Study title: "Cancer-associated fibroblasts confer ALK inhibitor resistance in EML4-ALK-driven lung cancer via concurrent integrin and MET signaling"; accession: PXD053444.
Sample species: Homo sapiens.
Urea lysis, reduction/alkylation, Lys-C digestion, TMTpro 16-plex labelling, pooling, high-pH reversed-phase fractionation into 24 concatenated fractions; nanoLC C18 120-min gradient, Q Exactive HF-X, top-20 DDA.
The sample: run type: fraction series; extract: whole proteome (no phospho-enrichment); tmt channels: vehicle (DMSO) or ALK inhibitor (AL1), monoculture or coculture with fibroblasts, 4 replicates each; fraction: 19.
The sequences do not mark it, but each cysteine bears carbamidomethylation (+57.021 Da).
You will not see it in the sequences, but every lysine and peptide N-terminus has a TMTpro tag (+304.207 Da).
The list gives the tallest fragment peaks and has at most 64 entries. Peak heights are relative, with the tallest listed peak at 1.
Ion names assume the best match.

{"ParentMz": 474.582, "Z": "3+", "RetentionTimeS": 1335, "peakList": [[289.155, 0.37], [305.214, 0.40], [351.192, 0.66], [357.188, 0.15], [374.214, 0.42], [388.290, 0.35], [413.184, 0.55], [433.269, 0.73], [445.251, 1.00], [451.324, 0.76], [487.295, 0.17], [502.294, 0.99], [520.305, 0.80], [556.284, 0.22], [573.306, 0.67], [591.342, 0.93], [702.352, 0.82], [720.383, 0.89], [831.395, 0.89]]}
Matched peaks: 305.214 is whole tag, 357.188 is y3-NH3, 374.214 is y3, 433.269 is b1, 445.251 is y4, 502.294 is b2-H2O, 520.305 is b2, 556.284 is y5-NH3, 573.306 is y5, 591.342 is b3, 702.352 is y6, 720.383 is b4, 831.395 is y7
Plausible peptides:
1. QSAEEQAQAR (99%)
Mods: only the fixed ones; Chemical formula: C51[13C]7H97N17[15N]2O22; Calculated mass: 1420.7231 Da; Backbone bonds with an ion: 7 of 9; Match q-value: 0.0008; Source protein: Plectin (PLEC, Q15149)